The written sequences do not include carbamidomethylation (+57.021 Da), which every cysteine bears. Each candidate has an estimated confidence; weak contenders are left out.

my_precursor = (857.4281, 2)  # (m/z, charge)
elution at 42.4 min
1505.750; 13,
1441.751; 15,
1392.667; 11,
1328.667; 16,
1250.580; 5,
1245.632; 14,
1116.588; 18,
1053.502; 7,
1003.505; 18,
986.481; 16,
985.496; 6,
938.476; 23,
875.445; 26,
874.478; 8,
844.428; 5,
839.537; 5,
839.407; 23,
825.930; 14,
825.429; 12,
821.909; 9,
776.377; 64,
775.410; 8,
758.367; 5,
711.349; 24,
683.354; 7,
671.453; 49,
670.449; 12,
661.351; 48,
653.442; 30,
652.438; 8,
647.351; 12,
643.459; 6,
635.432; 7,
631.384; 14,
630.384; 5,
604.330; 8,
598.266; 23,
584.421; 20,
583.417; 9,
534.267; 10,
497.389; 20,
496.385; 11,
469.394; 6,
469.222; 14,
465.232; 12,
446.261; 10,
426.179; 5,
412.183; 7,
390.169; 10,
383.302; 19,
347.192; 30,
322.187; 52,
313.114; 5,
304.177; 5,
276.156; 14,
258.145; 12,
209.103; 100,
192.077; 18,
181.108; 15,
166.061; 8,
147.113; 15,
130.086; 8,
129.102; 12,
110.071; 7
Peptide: AHLM(+15.99)EIQVN(+0.98)GGTVAEK
Match confidence: 99%
Elemental formula: C72H120N20O26S
Intensity explained: 73%
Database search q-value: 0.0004
Protein: Large ribosomal subunit protein uL3 (Rpl3, P27659)
Stretches of unproven order: G11-T12
Annotated peaks: y1 = 147.113, y2 = 276.156, y3 = 347.192, y4 = 446.261, y6 = 604.330, y7 = 661.351, y8 = 776.377, y9 = 875.445, y10 = 1003.505, y11 = 1116.588, y12 = 1245.632, y13 = 1392.667, y14 = 1505.750, y15++ = 821.909, b2 = 209.103, b3 = 322.187, b4 = 469.222, b5 = 598.266, b6 = 711.349, b7 = 839.407, b8 = 938.476, b9 = 1053.502, y1-H2O = 129.102, y1-NH3 = 130.086, y2-H2O = 258.145, y8-H2O = 758.367, y10-H2O = 985.496, y10-NH3 = 986.481, y13-CH4SO = 1328.667, y14-CH4SO = 1441.751, b3-H2O = 304.177, b5-CH4SO = 534.267, b6-CH4SO = 647.351, b7-CH4SO = 775.410, b8-CH4SO = 874.478, b12-H2O = 1250.580, a2 = 181.108, a6 = 683.354, parent-CH4SO++ = 825.429, internal LM(+15.99)E = 390.169, Imm-H = 110.071, parent-CH4SO++ 13C = 825.930

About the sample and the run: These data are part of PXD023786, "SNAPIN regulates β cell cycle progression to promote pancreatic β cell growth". Sample species: Mus musculus. The sample was digested using trypsin. The fragmentation method was HCD, and the measurements were made on Orbitrap Fusion Lumos.